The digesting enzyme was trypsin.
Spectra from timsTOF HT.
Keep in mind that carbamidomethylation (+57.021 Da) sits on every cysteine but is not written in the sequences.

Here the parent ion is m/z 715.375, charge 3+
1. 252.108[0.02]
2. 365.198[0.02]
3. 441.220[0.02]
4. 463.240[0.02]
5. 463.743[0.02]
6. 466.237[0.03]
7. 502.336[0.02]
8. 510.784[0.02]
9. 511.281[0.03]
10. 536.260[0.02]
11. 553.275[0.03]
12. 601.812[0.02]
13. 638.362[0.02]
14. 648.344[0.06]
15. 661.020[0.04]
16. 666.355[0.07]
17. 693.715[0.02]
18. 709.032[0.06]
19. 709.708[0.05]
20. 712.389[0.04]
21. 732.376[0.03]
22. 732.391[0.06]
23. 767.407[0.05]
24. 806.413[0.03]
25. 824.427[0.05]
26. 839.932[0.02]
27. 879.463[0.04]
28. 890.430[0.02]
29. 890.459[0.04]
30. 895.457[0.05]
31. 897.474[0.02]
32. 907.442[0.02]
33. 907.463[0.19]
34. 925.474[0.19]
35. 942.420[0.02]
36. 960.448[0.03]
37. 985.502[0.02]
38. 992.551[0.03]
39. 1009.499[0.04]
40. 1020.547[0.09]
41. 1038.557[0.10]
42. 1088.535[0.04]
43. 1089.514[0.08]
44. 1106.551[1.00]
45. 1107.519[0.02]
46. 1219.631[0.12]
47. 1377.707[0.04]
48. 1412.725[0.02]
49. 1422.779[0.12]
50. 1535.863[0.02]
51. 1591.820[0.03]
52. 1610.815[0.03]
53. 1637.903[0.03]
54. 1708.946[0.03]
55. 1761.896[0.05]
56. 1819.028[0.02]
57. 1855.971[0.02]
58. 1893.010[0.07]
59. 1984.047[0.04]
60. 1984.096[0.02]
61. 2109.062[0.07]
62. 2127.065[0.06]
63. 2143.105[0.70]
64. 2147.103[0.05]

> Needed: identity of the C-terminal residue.
K (lysine).

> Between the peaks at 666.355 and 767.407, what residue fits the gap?
The gap amounts to 101.052; the matching residue is threonine (T) at residue mass 101.048.

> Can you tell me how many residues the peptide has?
The peptide is 19 residues long.

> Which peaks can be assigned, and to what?
502.336 [y4]; 732.391 [y6]; 895.457 [y7]; 1009.499 [y8]; 1106.551 [y9]; 1219.631 [y10]; 1377.707 [y12]; 1591.820 [y14]; 839.932 [y15^2]; 890.459 [y16^2]; 1893.010 [y17]; 252.108 [b2]; 365.198 [b3]; 466.237 [b4]; 553.275 [b5]; 666.355 [b6]; 767.407 [b7]; 824.427 [b8]; 925.474 [b9]; 463.240 [b9^2]; 1038.557 [b10]; 1412.725 [b13]; 1088.535 [y9-H2O]; 1089.514 [y9-NH3]; 601.812 [y10-NH3^2]; 1761.896 [y16-H2O]; 648.344 [b6-H2O]; 806.413 [b8-H2O]; 907.463 [b9-H2O]; 1020.547 [b10-H2O]; 510.784 [b10-H2O^2]; 638.362 [a6]; 897.474 [a9]; 709.708 [prec-NH3^3]; 511.281 [b10-H2O^2 M+1]

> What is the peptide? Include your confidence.
NHLTSLTGTLPNYDN(deam)NKLK
Confidence: 0.90

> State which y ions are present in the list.
y4, y6, y7, y8, y9, y10, y12, y14, y15, y16 and y17.

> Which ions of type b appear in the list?
b2, b3, b4, b5, b6, b7, b8, b9, b10 and b13.

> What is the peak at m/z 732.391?
The annotation at m/z 732.391 is y6, which stands for the last 6 residues (DNNKLK), charge 1+.